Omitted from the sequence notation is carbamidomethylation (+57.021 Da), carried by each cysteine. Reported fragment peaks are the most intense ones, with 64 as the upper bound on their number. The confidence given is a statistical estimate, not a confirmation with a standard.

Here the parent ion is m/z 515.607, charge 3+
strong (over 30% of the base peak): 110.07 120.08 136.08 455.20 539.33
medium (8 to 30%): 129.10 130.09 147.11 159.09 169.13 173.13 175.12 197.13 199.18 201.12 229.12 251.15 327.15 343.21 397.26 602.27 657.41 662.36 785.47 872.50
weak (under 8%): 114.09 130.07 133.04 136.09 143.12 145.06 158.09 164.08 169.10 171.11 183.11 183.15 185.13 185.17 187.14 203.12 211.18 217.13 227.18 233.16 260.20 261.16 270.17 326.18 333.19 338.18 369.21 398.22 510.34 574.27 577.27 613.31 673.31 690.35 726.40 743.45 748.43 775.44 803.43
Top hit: (+26)-HYQFASGAFLHIK
ID confidence: good
Lower-ranked matches: none close
Theoretical neutral mass: 1543.7936 Da
Intensity explained: 52%
Protein's organism: Homo sapiens
Residues whose order the peaks leave open: G7-A8
Assigned peaks:
Imm-H 110.07
Imm-F 120.08
y(1)-H2O 129.10
y(1)-NH3 130.09
Imm-Y 136.08
a(1) 136.09
int(SG) 145.06
y(1) 147.11
b(1) 164.08
int(FL-CO) 233.16
int(LH) 251.15
y(2) 260.20
int(FL) 261.16
b(2) 327.15
y(3) 397.26
int(FLH) 398.22
b(3) 455.20
y(4) 510.34
b(4) 602.27
y(5) 657.41
b(5) 673.31
y(7) 785.47
y(8) 872.50

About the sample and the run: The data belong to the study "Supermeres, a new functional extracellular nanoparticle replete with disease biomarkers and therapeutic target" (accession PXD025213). This sample is of Homo sapiens origin. The sample was digested using trypsin. The fragmentation method was HCD, and the measurements were made on Q Exactive Plus.